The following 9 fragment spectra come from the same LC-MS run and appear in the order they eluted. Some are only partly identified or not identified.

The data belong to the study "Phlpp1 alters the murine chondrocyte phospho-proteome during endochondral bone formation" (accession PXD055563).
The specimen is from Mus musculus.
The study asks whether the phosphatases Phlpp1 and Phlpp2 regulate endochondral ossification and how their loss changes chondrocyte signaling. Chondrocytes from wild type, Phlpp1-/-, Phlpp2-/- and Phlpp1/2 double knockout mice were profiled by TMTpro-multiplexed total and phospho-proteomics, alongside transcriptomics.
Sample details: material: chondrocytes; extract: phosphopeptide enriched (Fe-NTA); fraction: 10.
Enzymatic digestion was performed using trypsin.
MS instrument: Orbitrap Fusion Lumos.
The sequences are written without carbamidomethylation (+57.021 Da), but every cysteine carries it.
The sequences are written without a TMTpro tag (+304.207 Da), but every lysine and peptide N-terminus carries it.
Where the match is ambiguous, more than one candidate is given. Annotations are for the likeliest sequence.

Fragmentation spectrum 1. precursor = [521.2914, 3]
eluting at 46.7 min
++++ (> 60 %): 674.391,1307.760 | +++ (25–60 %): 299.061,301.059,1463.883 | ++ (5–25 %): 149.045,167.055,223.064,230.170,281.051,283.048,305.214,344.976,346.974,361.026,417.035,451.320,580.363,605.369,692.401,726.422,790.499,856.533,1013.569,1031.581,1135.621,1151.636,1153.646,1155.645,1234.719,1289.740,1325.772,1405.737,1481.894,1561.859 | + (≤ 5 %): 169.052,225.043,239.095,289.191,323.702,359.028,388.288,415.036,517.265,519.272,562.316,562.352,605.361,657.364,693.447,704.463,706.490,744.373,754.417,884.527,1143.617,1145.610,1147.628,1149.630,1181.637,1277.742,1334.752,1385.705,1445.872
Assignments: 305.21 is intact tag; 451.32 is y1; 562.35 is y2-H2O; 580.36 is y2; 605.37 is b3; 674.39 is b4-H3PO4; 693.45 is y3; 790.50 is y4; 884.53 is b6-H3PO4; 1013.57 is b7-H3PO4; 1561.86 is precursor
Suggested sequence: RSGS(ph)PLEK - 98%
Modifications: phosphorylation on S4 | Error: +0.1 ppm | Bond coverage: 5 of 7 | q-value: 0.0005 | From protein: Eukaryotic translation initiation factor 4E transporter (Eif4enif1, Q9EST3)

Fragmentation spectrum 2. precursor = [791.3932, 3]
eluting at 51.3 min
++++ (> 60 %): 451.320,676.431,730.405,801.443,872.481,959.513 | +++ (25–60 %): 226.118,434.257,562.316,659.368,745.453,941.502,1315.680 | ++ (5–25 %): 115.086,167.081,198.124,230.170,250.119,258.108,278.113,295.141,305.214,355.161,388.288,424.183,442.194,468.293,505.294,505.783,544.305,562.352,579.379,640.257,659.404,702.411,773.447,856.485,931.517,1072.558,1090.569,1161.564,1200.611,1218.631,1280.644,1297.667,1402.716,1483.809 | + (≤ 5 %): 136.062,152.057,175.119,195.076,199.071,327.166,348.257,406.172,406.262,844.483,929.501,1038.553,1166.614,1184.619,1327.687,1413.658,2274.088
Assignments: 198.12 is int PQ-CO; 226.12 is int PQ; 258.11 is int QE; 305.21 is intact tag; 327.17 is int AASP; 355.16 is int PQE; 406.26 is a1; 434.26 is b1; 442.19 is int SPQE; 451.32 is y1; 505.29 is b2; 544.31 is b3-H2O; 562.32 is b3; 562.35 is y2-NH3; 579.38 is y2; 659.37 is b4; 659.40 is y3-NH3; 676.43 is y3; 702.41 is a5; 730.41 is b5; 745.45 is y4-H3PO4; 773.45 is a6; 801.44 is b6; 844.48 is a7; 872.48 is b7; 931.52 is a8; 941.50 is b8-H2O; 959.51 is b8; 1038.55 is b9-H2O; 1090.57 is y7-H3PO4; 1166.61 is b10-H2O; 1184.62 is b10; 1218.63 is y8-H3PO4; 1315.68 is y9-H3PO4; 1402.72 is y10-H3PO4; 1413.66 is y9
Suggested sequence: EAGPAAASPQESES(ph)PQK - 98%
Modifications: phosphorylation on S14 | Error: +1.0 ppm | Bond coverage: 12 of 16 | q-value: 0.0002 | From protein: Msx2-interacting protein (Spen, Q62504)

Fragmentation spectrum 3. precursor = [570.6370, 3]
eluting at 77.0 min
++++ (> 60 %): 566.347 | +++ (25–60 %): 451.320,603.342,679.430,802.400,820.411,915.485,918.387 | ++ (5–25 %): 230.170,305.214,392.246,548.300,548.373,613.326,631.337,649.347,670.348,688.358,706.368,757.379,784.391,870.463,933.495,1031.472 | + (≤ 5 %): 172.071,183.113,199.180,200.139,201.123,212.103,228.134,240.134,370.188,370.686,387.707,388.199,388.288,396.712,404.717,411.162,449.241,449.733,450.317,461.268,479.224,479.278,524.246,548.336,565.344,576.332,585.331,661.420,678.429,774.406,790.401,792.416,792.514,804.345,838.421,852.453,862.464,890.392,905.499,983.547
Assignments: 172.07 is int GN; 200.14 is int NL-CO; 228.13 is int NL; 305.21 is intact tag; 392.25 is b1; 451.32 is y1; 461.27 is b2-H2O; 479.28 is b2; 548.30 is b3-H3PO4; 548.34 is y2-H2O; 566.35 is y2; 649.35 is b4-H3PO4; 661.42 is y3-H2O; 679.43 is y3; 706.37 is b5-H3PO4; 792.51 is y4; 804.35 is b5; 820.41 is b6-H3PO4; 890.39 is a6; 918.39 is b6; 933.50 is b7-H3PO4; 1031.47 is b7
Suggested sequence: SSS(ph)TGNLLDK - 75% or SSST(ph)GNLLDK - 20%
Too few site-determining ions to place the modification firmly.
From protein: BAR/IMD domain-containing adapter protein 2 (Baiap2, Q8BKX1)

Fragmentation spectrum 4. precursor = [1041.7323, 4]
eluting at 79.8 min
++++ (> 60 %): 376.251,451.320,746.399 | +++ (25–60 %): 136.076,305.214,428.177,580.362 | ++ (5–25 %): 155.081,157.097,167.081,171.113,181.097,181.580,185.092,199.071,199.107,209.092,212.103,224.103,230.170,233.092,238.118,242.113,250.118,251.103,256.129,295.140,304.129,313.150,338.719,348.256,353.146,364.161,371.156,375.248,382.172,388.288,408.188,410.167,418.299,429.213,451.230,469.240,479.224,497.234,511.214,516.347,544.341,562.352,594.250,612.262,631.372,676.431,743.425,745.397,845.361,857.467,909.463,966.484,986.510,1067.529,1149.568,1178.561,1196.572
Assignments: 136.08 is immonium Y; 155.08 is int GP; 157.10 is int PS-CO; 167.08 is int PS-H2O; 185.09 is int PS; 212.10 is int PGG; 224.10 is int PSG-H2O; 233.09 is int SY-H2O; 238.12 is int PAS-H2O; 242.11 is int PSG; 251.10 is int SY; 256.13 is int PAS; 305.21 is intact tag; 313.15 is int GPSA; 348.26 is a1; 371.16 is int PASD; 376.25 is b1; 428.18 is int PGGTD; 451.32 is y1; 497.23 is int PSGPSA; 516.35 is a3; 544.34 is b3; 562.35 is y2-H2O; 580.36 is y2; 631.37 is b4; 743.43 is y3; 746.40 is b5; 857.47 is y4; 909.46 is b6; 966.48 is b7; 986.51 is y5; 1067.53 is b8; 1149.57 is y6; 1178.56 is b9-H2O; 1196.57 is b9
Suggested sequence: APASDYGTEPT(ph)PSGPSAPGGTDTTSQLSYENYEK - 35% or APASDYGTEPTPSGPSAPGGTDTTSQLS(ph)YENYEK - 15% or APASDYGTEPTPS(ph)GPSAPGGTDTTSQLSYENYEK - 10% or APASDYGTEPTPSGPS(ph)APGGTDTTSQLSYENYEK - 10%
Too few site-determining ions to place the modification firmly.

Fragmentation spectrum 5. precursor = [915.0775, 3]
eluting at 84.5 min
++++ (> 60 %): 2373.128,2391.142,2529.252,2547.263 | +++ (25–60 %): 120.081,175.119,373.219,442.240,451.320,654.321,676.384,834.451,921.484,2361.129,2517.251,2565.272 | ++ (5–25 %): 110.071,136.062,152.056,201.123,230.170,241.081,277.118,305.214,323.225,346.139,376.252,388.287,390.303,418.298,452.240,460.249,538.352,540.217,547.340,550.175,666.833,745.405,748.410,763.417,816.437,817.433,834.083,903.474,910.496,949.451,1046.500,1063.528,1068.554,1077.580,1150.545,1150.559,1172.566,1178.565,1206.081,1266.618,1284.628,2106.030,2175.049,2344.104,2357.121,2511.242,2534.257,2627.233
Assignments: 120.08 is immonium F; 175.12 is y1; 305.21 is intact tag; 373.22 is y3; 390.30 is a1; 418.30 is b1; 442.24 is y4-H3PO4; 540.22 is y4; 547.34 is b2; 654.32 is y6-H3PO4; 676.38 is b3; 745.41 is b4-H2O; 763.42 is b4; 816.44 is b5-H2O; 834.45 is b5; 903.47 is b6-H2O; 921.48 is b6; 1068.55 is b7; 1266.62 is b9-H2O; 1284.63 is b9; 2106.03 is b17-H3PO4
Suggested sequence: LEESASFESLS(ph)PSSRPDS(ph)PTR - 50% or LEESASFESLSPSS(ph)RPDS(ph)PTR - 25% or LEESASFESLSPS(ph)SRPDS(ph)PTR - 20%
Too few site-determining ions to place the modification firmly.
From protein: Adenomatous polyposis coli protein (Apc, Q61315)

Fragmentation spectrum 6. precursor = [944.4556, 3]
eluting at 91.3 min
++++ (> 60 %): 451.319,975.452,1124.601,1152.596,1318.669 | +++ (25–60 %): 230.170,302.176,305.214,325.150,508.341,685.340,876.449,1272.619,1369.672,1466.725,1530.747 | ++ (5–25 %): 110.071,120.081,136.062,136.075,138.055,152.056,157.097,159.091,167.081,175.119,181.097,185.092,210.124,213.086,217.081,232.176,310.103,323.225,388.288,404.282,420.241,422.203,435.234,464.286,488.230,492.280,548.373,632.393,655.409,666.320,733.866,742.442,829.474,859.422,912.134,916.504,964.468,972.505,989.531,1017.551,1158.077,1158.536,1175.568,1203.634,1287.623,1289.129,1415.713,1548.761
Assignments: 120.08 is immonium F; 136.08 is immonium Y; 159.09 is immonium W; 185.09 is int PD-CO; 213.09 is int PD; 305.21 is intact tag; 420.24 is b1; 451.32 is y1; 508.34 is y2; 655.41 is y3; 742.44 is y4; 829.47 is y5; 859.42 is b5-NH3; 876.45 is b5; 916.50 is y6; 972.51 is b6-NH3; 989.53 is b6; 1017.55 is y7; 1124.60 is a7; 1152.60 is b7; 1203.63 is y8; 1318.67 is y9; 1415.71 is y10; 1530.75 is b11-H3PO4
Suggested sequence: DANRDLYPS(ph)PDWTSSSFGK - 99%
Modifications: phosphorylation on S9 | Error: -0.4 ppm | Bond coverage: 14 of 18 | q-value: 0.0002 | From protein: U2 small nuclear ribonucleoprotein auxiliary factor 35 kDa subunit-related protein 2 (Zrsr2, Q62377)

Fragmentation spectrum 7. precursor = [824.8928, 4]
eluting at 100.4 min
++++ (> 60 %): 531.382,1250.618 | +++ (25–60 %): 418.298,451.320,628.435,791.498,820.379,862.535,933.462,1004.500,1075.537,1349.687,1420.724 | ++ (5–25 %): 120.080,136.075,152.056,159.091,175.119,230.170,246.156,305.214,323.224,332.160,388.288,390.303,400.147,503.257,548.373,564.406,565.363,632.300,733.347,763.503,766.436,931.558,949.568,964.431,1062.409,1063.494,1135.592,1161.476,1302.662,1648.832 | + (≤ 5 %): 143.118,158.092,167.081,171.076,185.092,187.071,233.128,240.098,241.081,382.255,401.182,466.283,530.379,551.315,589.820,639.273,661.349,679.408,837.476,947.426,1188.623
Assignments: 136.08 is immonium Y; 158.09 is y1-NH3; 175.12 is y1; 187.07 is int EG; 246.16 is y2; 305.21 is intact tag; 332.16 is int PYA; 390.30 is a1; 418.30 is b1; 503.26 is y4; 531.38 is b2; 628.44 is b3; 632.30 is y5; 733.35 is y6; 763.50 is a4; 791.50 is b4; 820.38 is y7; 862.54 is b5; 931.56 is b6-H2O; 933.46 is y8; 949.57 is b6; 1004.50 is y9; 1075.54 is y10; 1188.62 is y11; 1302.66 is y12
Suggested sequence: ILPYAST(ph)SSEGSNSTDNIAALSTEQEAR - 25% or ILPYASTS(ph)SEGSNSTDNIAALSTEQEAR - 25% or ILPYASTSSEGS(ph)NSTDNIAALSTEQEAR - 10% or ILPYASTSSEGSNS(ph)TDNIAALSTEQEAR - 10%
Too few site-determining ions to place the modification firmly.

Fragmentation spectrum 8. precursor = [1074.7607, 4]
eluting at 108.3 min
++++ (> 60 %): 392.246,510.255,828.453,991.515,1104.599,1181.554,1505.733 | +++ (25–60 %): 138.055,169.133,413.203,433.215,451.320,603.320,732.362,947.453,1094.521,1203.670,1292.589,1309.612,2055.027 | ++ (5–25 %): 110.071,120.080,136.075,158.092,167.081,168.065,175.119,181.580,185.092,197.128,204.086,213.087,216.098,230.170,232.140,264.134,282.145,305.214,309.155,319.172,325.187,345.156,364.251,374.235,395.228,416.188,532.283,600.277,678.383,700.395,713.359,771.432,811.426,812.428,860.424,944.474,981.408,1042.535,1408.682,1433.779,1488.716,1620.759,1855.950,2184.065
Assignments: 110.07 is immonium H; 120.08 is immonium F; 136.08 is immonium Y; 158.09 is y1-NH3; 167.08 is int PS-H2O; 169.13 is int PV-CO; 175.12 is y1; 185.09 is int PS; 197.13 is int PV; 213.09 is int DP; 216.10 is int QS; 232.14 is y2; 264.13 is int PPS-H2O; 282.15 is int PPS; 305.21 is intact tag; 309.16 is int PPN; 319.17 is y3; 325.19 is int PVQ; 364.25 is a1; 392.25 is b1; 395.23 is int PPSL; 413.20 is int PSLD; 416.19 is y4-NH3; 433.22 is y4; 510.26 is int PPSLD; 532.28 is y5; 600.28 is int PPNAGY; 603.32 is y6; 700.40 is b4; 732.36 is y7; 771.43 is b5; 811.43 is b6-NH3; 828.45 is b6; 860.42 is y8; 947.45 is y9; 991.52 is b7; 1094.52 is y10; 1104.60 is b8; 1181.55 is y11; 1203.67 is b9; 1292.59 is y12-NH3; 1309.61 is y12; 1408.68 is y13; 1433.78 is b11; 1488.72 is y14-NH3; 1505.73 is y14; 1620.76 is y15; 2055.03 is b18-H3PO4; 2184.07 is b19-H3PO4
Suggested sequence: SPPNAGYLVMVSHGAS(ph)AEEPPSLDPVQSFSQEAVNSGR - 50% or SPPNAGYLVMVS(ph)HGASAEEPPSLDPVQSFSQEAVNSGR - 45%
Too few site-determining ions to place the modification firmly.
From protein: Chondroitin sulfate proteoglycan 4 (Cspg4, Q8VHY0)

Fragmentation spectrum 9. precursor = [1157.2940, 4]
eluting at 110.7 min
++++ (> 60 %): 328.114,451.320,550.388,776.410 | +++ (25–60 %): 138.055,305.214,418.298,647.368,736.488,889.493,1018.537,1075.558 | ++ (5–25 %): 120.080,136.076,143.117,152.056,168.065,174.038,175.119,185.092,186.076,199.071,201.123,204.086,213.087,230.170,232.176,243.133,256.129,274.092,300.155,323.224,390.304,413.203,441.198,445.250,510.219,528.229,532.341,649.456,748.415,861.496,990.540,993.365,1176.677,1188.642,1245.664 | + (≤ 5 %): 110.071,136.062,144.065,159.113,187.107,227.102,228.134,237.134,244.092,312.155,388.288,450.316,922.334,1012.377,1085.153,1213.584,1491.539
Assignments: 136.08 is immonium Y; 159.11 is int SV-CO; 185.09 is int PD-CO; 187.11 is int SV; 201.12 is int SL; 213.09 is int PD; 228.13 is int GLG; 243.13 is int EL; 244.09 is int EGG; 300.16 is int LEG; 305.21 is intact tag; 328.11 is int PDD; 390.30 is a1; 413.20 is int SLPD; 418.30 is b1; 441.20 is int LPDD; 451.32 is y1; 528.23 is int PDDIS; 532.34 is b2; 550.39 is y2; 647.37 is b3; 649.46 is y3; 736.49 is y4; 748.42 is a4; 776.41 is b4; 861.50 is a5; 889.49 is b5; 990.54 is a6; 1018.54 is b6; 1075.56 is b7; 1176.68 is y8; 1188.64 is b8; 1245.66 is b9
Suggested sequence: INDELEGLGLEGGS(ph)EGEAPRDDCYDSSSLPDDISVVK - 25% or INDELEGLGLEGGSEGEAPRDDCYDS(ph)SSLPDDISVVK - 20% or INDELEGLGLEGGSEGEAPRDDCYDSS(ph)SLPDDISVVK - 20% or INDELEGLGLEGGSEGEAPRDDCYDSSS(ph)LPDDISVVK - 20%
Too few site-determining ions to place the modification firmly.
From protein: BEN domain-containing protein 3 (Bend3, Q6PAL0)